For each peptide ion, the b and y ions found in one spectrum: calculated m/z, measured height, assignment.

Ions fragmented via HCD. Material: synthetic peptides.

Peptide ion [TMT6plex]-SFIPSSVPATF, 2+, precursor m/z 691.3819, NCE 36
[166.086] 160 y1; [267.134] 300 y2; [317.202] 80 b1; [435.224] 150 y4;
[464.271] 370 b2; [577.355] 999 b3; [761.440] 140 b5; [848.472] 559 b6;
[947.540] 230 b7

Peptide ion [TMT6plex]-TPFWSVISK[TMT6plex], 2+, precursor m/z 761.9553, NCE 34
[331.218] 999 b1; [376.276] 140 y1; [463.308] 270 y2; [575.339] 80 b3;
[576.392] 190 y3; [596.850] 50 y8²⁺; [675.460] 70 y4; [848.450] 40 b5;
[947.519] 40 b6; [948.572] 60 y6; [1060.603] 30 b7; [1095.640] 10 y7;
[1192.693] 160 y8

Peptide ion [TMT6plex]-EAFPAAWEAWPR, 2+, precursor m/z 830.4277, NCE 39
[175.119] 150 y1; [272.172] 400 y2; [359.213] 859 b1; [430.250] 999 b2;
[458.251] 110 y3; [529.288] 549 y4; [542.272] 20 y9²⁺; [577.318] 789 b3;
[658.331] 80 y5; [674.371] 50 b4; [745.408] 230 b5; [844.410] 90 y6;
[915.447] 80 y7; [986.484] 80 y8; [1002.525] 120 b7; [1083.537] 629 y9;
[1131.567] 180 b8; [1202.604] 170 b9; [1230.605] 170 y10; [1301.643] 290 y11;
[1388.684] 20 b10

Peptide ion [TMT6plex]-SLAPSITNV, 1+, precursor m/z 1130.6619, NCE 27
[317.202] 70 b1; [333.177] 20 y3; [430.286] 240 b2; [501.323] 999 b3;
[598.376] 30 b4; [630.346] 350 y6; [685.408] 160 b5; [701.383] 100 y7;
[798.492] 350 b6; [814.467] 20 y8; [899.540] 190 b7; [1013.583] 150 b8

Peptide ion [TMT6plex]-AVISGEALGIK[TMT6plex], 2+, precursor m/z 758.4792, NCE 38
[301.207] 829 b1; [376.276] 709 y1; [400.276] 999 b2; [489.360] 160 y2;
[513.360] 470 b3; [546.381] 509 y3; [600.392] 190 b4; [657.413] 90 b5;
[659.465] 210 y4; [730.502] 210 y5; [786.456] 290 b6; [857.493] 280 b7;
[859.545] 40 y6; [916.567] 140 y7; [970.577] 150 b8; [1003.599] 290 y8;
[1027.599] 170 b9; [1116.683] 190 y9; [1140.683] 70 b10; [1215.751] 100 y10

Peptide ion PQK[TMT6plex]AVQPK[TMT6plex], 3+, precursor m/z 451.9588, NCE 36
[226.119] 230 b2; [237.168] 80 y2²⁺; [292.192] 789 b3²⁺; [327.710] 559 b4²⁺;
[376.276] 360 y1; [441.274] 20 b6²⁺; [473.328] 999 y2; [564.879] 120 y6²⁺;
[583.377] 190 b3; [601.387] 120 y3; [628.908] 70 y7²⁺; [654.414] 60 b4;
[700.456] 40 y4; [753.482] 30 b5; [771.493] 40 y5

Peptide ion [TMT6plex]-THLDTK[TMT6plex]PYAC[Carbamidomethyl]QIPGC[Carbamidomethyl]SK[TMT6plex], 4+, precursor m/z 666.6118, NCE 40
[234.642] 20 b2²⁺; [291.184] 20 b3²⁺; [312.173] 31 y3²⁺; [331.218] 112 b1;
[348.698] 122 b4²⁺; [376.276] 265 y1; [385.569] 275 b6³⁺; [389.210] 245 y5²⁺;
[399.221] 31 b5²⁺; [417.920] 82 b7³⁺; [463.308] 245 y2; [468.277] 204 b2;
[472.275] 92 b8³⁺; [495.954] 92 b9³⁺; [549.297] 10 b10³⁺; [577.850] 683 b6²⁺;
[581.361] 61 b3; [591.983] 10 b11³⁺; [623.338] 153 y3; [626.377] 31 b7²⁺;
[680.360] 387 y4; [696.388] 194 b4; [707.908] 184 b8²⁺; [743.427] 235 b9²⁺;
[777.413] 999 y5; [778.410] 408 y16³⁺; [797.435] 51 b5; [823.442] 224 b10²⁺;
[887.472] 204 b11²⁺; [890.497] 31 y6; [1018.555] 20 y7; [1154.693] 20 b6